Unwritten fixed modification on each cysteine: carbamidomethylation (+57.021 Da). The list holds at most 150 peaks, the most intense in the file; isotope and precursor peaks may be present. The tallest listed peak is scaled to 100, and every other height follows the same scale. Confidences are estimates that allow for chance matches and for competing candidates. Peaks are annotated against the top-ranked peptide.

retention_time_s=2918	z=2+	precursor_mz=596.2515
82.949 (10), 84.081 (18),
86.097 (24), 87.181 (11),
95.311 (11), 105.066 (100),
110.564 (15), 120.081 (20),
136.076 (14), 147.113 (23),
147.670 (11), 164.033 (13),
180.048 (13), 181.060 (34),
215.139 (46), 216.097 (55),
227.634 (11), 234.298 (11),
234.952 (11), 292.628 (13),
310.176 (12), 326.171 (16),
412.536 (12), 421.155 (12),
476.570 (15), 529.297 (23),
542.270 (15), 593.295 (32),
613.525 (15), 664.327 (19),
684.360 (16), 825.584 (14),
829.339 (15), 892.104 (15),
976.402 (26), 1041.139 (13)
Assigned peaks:
147.113  y1
310.176  y2
542.270  y4
829.339  y7
976.402  y8
216.097  b2
84.081  K-NH3 immonium
120.081  F immonium
136.076  Y immonium
ID: SQFGDDMTYK (confident)
Modifications: none | Formula: C51H74N12O19S | Theoretical neutral mass: 1190.4914 Da | Precursor error: -2.5 ppm | Bonds covered: 5 of 9 | Taxon: Sparus aurata | Observed mass: 1190.488 Da | Residues the ladder does not order: S1-Q2, G4-D6, M7-T8

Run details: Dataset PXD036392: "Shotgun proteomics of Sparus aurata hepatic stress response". The sample derives from Sparus aurata. Recorded for this sample: material: liver; trial: overcrowding; time: 54 days. Peptides were produced with trypsin as the protease. MS used: Q Exactive.